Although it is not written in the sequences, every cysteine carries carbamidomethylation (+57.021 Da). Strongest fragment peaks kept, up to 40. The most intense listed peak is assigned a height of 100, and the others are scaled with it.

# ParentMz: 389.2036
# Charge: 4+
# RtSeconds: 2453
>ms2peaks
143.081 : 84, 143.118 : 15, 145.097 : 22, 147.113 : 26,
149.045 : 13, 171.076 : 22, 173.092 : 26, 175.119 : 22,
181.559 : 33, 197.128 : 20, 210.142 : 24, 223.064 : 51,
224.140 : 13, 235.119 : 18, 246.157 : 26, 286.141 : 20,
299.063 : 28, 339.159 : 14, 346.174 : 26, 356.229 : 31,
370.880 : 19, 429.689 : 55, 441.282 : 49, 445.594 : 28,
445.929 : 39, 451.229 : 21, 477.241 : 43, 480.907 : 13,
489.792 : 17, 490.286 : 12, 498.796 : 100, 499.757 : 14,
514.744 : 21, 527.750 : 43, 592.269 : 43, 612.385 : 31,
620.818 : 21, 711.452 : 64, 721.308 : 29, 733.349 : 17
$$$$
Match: LAEELHKGESDVAR
Conf.: 90%
Also possible: n/a
Monoisotopic mass: 1552.7845 Da | Precursor error: +0.5 ppm | Matched intensity: 9% | Bond coverage: 6 of 13 | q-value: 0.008 | Protein: MMS19 nucleotide excision repair protein homolog (Mms19, Q9D071) | Position in protein: 530-543 | Species: Mus musculus | Precursor neutral mass: 1552.785 Da
What each peak is: {"y2": 246.157, "y1": 175.119, "y11++": 620.818, "y7": 733.349, "y9++": 499.757, "y13+++": 480.907}

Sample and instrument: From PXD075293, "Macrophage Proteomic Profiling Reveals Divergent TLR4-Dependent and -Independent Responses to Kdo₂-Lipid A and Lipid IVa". Species: Mus musculus. Experimental condition: strain: immortalized bone-marrow-derived macrophages (iBMDM); material: cells; genotype: wild type; treatment: Pam3CSK4 priming then transfected Kdo2-lipid A (double stimulation); time: 6 h priming then 24 h transfection. Proteolytic enzyme: trypsin. Mass spectrometer: LTQ Orbitrap Elite. Fragmentation method: HCD.